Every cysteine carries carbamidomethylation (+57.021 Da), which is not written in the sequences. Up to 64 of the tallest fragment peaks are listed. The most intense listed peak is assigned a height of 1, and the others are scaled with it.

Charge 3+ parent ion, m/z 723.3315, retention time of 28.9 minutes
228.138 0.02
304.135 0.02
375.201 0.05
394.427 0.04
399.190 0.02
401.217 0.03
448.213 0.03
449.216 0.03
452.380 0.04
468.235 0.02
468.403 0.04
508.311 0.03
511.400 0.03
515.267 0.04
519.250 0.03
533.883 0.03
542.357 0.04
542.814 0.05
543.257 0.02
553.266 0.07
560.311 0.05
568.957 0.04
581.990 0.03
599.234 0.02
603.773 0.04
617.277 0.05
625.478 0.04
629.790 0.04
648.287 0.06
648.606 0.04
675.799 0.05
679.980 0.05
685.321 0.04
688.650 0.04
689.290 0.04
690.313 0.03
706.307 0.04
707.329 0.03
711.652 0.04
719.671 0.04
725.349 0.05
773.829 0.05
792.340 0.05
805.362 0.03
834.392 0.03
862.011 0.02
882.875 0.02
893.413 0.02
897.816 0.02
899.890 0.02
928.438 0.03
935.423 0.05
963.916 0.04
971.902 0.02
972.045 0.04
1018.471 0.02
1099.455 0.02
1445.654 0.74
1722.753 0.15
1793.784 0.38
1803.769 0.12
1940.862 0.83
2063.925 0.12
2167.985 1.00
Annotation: y4 at 448.213, y5 at 519.250, y8 at 792.340, y12²⁺ at 617.277, y14 at 1445.654, y16 at 1722.753, y17 at 1793.784, y18 at 1940.862, y19³⁺ at 685.321, b2 at 228.138, b3 at 375.201, b8 at 935.423, y19-H2O²⁺ at 1018.471, b5-NH3 at 543.257, b6-NH3 at 706.307, b11-NH3²⁺ at 629.790, prec at 2167.985
Top candidate: NLFANYPDPDKTGESATN[Deamidated]GR
Certainty: 0.80
Observed mass: 2166.973 Da

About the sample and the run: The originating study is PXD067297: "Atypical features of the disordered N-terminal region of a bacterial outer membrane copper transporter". Biological source: Caulobacter vibrioides NA1000. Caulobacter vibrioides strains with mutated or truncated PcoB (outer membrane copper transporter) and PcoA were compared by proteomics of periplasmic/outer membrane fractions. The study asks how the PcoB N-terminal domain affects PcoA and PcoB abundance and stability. Sample details: strain: NA1000; medium: PYE. Protein cleavage by trypsin. Spectrometer: timsTOF Pro.